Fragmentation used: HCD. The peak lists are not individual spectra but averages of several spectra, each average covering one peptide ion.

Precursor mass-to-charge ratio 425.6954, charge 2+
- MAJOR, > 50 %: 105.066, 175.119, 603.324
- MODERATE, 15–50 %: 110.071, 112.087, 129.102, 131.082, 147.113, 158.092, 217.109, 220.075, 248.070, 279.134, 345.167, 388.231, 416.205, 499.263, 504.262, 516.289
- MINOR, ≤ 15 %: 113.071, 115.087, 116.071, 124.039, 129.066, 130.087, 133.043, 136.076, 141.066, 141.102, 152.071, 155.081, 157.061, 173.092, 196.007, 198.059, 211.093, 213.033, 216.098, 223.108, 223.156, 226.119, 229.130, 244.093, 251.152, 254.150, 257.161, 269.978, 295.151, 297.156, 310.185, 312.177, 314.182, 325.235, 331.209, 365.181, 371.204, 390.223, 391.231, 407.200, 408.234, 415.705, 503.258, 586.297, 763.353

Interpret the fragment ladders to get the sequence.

Neutral precursor mass: 849.376 Da, from m/z 425.6954 at charge 2+.

From the C-terminus, the y series, with water plus one proton (19.018) as its origin:
y1 175.119: +156.101 = R
y ion 331.209: +156.090 = a mass that would fit R, or G + V
y ion 388.231: +57.022 = G
y ion 516.289: +128.058 = Q
y ion 603.324: +87.035 = S
y ion 763.353: +160.029 = a mass that would fit C + G
The gap from the last y ion to the whole peptide (MH+) is 87.03, which corresponds to S

That gives S[gap 160.029]SQG[gap 156.090]R; these steps do not settle the rest.

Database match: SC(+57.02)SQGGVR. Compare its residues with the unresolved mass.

160.029 Da is C(+57.02), whose residues add up to 160.031.
156.090 Da is GV, whose residues add up to 156.090.
Total: 849.376 Da calculated, 849.376 Da from the precursor.

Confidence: very strong
What each peak is: R-NH3 immonium = 112.087 | C(cam) immonium = 133.043 | y1-NH3 = 158.092 | y1 = 175.119 | int. SQ = 216.098 | a2 = 220.075 | b2 = 248.070 | y2-NH3 = 257.161 | y3-NH3 = 314.182 | y3 = 331.209 | y4-NH3 = 371.204 | y4 = 388.231 | y5-NH3 = 499.263 | y5 = 516.289 | y6-NH3 = 586.297 | y6 = 603.324 | y7 = 763.353